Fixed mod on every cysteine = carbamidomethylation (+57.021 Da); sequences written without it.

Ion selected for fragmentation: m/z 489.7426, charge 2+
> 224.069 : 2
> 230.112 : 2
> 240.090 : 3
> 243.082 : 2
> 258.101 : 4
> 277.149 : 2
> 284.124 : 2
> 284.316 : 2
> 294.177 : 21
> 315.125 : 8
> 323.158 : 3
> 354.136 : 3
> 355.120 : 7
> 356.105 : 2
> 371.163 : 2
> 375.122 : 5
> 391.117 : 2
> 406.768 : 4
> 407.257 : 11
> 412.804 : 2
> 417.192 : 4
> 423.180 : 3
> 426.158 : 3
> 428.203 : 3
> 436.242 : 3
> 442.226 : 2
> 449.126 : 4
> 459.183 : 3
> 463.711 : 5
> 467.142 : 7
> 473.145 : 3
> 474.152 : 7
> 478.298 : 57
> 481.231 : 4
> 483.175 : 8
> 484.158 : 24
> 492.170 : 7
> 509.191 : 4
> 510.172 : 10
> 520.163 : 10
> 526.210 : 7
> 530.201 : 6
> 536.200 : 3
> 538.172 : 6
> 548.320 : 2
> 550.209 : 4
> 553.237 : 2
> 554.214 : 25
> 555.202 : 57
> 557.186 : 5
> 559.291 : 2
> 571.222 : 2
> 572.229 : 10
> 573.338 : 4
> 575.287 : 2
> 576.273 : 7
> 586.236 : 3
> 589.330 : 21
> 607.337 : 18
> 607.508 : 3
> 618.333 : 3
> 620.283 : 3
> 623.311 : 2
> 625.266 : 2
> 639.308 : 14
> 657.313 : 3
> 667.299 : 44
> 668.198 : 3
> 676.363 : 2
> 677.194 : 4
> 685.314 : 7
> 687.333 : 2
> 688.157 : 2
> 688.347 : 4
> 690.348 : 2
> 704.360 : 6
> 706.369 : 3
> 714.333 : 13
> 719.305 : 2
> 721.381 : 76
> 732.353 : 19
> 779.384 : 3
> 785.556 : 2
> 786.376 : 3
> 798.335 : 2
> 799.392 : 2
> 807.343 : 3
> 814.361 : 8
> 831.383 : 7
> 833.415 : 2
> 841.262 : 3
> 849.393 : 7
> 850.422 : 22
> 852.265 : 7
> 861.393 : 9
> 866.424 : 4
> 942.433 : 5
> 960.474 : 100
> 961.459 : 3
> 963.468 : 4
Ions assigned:
y_2+ +FK 294.177
y_3+ +L 407.257
y_4+ +A 478.298
y_5+ +E 607.337
y_6+ +N 721.381
y_7+ +E 850.422
b_2+ +QE 258.101
b_5+ +NEA 572.229
b_6+ +L 685.314
y_2-NH3+ 277.149
y_5-H2O+ 589.330
y_6-NH3+ 704.360
y_7-NH3+ 833.415
b_3-H2O+ 354.136
b_3-NH3+ 355.120
b_4-H2O+ 483.175
b_4-NH3+ 484.158
b_5-H2O+ 554.214
b_5-NH3+ 555.202
b_6-H2O+ 667.299
b_7-H2O+ 814.361
a_2+ 230.112
a_6+ 657.313
precursor-NH3++ 481.231
internal-NEA 315.125
Candidates, best first:
1. QENEALFK: 0.99
Chemical formula: C43H67N11O15
Calculated monoisotopic mass: 977.4818 Da
Error: -11.4 ppm
Explained intensity: 52%
Bond coverage: 6 of 7
Protein: RanBD1 domain-containing protein (PDIGIT_LOCUS5797, A0A9W4XTZ3)
Position in protein: 244-251
Organism: Periconia digitata
Specificity: one end was not made by the enzyme

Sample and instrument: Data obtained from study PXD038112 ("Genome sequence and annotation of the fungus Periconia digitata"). The sample originates from Periconia digitata. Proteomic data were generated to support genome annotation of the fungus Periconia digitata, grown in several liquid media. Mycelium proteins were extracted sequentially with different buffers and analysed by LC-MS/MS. Digest: trypsin. The mass spectrometer was timsTOF Pro.